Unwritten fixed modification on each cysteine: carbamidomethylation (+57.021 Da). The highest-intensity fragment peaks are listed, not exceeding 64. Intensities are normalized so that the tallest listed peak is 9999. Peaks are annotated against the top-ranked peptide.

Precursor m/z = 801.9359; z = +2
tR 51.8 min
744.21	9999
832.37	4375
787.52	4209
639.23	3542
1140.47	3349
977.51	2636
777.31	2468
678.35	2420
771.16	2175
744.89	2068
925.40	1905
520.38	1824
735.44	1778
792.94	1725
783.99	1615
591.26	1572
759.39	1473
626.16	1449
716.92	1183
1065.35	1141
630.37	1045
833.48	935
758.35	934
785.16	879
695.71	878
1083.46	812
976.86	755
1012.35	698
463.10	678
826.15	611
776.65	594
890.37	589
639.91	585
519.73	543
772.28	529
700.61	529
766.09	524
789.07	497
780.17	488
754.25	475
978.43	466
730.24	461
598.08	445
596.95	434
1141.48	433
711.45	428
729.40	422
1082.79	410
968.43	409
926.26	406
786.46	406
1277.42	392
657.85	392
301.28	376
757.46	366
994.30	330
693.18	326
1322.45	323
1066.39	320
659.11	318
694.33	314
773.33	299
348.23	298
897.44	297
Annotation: 520.38: y5, 591.26: y6, 678.35: y7, 777.31: y8, 890.37: y9, 977.51: y10, 1140.47: y11, 639.23: y12++, 695.71: y13++, 744.21: y14++, 463.10: b4, 626.16: b5, 925.40: b8, 1012.35: b9, 1083.46: b10, 1322.45: b13, 759.39: y8-H2O, 630.37: y12-H2O++, 735.44: y14-H2O++, 897.44: a8, 792.94: precursor-H2O++, 926.26: b8 iso1, 978.43: y10 iso1, 1141.48: y11 iso1
Top candidate: DPLHYSIVSAPAAQK[Label:13C(6)] [99%]
Modified residues: a heavy SILAC label on K15
Chemical formula: C66[13C]6H113N19O22
Calculated monoisotopic mass: 1601.8509 Da
Matched intensity: 57%
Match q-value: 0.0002
Protein match: D-glutamate cyclase, mitochondrial (Dglucy, Q8BH86)
Species: Mus musculus
Precursor neutral mass: 1601.857 Da
Stretches of unproven order: P11-A13, Q14-K15

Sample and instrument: The sample under study is from Mus musculus. Recorded for this sample: strain: TtT/GF; material: cultured cells; silac mix: vehicle (light) and SB431542 TGFβ receptor I inhibitor (heavy); fraction: fraction 15. The proteins were cleaved with trypsin. Which instrument? LTQ Orbitrap. Fragment masses are of low resolution, good to about 0.5 m/z.